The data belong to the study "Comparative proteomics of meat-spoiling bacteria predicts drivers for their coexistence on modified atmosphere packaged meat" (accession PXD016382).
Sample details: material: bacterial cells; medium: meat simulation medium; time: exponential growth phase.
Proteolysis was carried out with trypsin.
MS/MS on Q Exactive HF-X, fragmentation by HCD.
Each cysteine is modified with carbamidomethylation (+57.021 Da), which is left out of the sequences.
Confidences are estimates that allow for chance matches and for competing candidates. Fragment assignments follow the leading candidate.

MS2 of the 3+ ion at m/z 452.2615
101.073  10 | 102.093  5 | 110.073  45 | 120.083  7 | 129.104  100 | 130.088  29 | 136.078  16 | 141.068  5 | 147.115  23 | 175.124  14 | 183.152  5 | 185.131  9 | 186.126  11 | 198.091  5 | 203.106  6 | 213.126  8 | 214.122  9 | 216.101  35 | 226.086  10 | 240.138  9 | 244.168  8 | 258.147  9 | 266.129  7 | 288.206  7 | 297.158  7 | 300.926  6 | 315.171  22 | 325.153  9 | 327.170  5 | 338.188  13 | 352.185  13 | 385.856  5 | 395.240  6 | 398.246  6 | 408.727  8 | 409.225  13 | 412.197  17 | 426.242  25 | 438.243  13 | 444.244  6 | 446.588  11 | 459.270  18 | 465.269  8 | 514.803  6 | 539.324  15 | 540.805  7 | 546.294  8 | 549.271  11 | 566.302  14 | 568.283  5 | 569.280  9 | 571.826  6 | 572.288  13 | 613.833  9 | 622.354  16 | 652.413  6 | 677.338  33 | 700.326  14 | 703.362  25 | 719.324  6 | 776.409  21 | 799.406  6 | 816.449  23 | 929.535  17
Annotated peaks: -
Peptide call: none found
Observed mass: 1353.763 Da